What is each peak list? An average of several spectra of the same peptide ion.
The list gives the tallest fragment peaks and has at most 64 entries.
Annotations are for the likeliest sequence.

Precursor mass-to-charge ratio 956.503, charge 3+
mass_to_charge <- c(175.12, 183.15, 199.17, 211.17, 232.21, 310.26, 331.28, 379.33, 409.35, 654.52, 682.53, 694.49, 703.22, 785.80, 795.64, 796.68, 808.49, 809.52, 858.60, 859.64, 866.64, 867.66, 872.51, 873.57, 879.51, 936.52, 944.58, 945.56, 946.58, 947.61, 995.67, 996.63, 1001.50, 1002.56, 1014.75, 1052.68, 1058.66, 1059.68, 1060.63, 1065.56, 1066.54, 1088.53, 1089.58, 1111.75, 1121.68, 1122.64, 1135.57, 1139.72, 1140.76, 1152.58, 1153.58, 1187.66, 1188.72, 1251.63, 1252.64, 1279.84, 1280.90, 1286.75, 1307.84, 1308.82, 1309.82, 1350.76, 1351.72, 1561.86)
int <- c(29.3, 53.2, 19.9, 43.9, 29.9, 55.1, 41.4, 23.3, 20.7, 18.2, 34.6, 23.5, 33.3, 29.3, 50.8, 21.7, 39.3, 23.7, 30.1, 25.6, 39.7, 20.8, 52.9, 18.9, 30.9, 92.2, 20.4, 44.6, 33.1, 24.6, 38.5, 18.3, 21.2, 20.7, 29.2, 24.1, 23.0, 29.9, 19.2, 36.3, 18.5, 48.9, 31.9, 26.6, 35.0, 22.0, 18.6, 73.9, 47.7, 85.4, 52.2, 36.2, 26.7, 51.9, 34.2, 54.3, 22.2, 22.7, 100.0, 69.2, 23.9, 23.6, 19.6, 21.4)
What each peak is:
| m/z | ion |
|---|---|
| 175.12 | y1 |
| 232.21 | y2 |
| 331.28 | y3 |
| 694.49 | y6 |
| 808.49 | y7 |
| 879.51 | y8 |
| 936.52 | y9 |
| 1065.56 | y10 |
| 1152.58 | y11 |
| 1251.63 | y12 |
| 1350.76 | y13 |
| 1001.50 | y20 2+ |
| 682.53 | b6 |
| 795.64 | b7 |
| 866.64 | b8 |
| 995.67 | b9 |
| 1052.68 | b10 |
| 1139.72 | b11 |
| 1307.84 | b13 |
| 703.22 | b14 2+ |
| 858.60 | b17 2+ |
| 1135.57 | y11-NH3 |
| 1121.68 | b11-H2O |
| 199.17 | a2 |
| 1111.75 | a11 |
| 654.52 | b13 2+ or a6 |
| 796.68 | b7 iso1 |
| 809.52 | y7 iso1 |
| 867.66 | b8 iso1 |
| 996.63 | b9 iso1 |
| 1066.54 | y10 iso1 |
| 1122.64 | b11-H2O iso1 |
| 1140.76 | b11 iso1 |
| 1153.58 | y11 iso1 |
| 1252.64 | y12 iso1 |
| 1308.82 | b13 iso1 |
| 1351.72 | y13 iso1 |
Candidates, best first:
1. IIRDAILAEGSPAPIVVSEGANTM(ox)DVGR - 0.99
Chemical formula: C122H207N35O42S | Intensity explained: 62% | Bonds covered: 19 of 27 | Order not shown by the fragments: I1-I6, P12-A13, T23-D25

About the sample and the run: The sample originates from Zea mays. Which fragmentation method? HCD. Fragment tolerance: 0.5 m/z.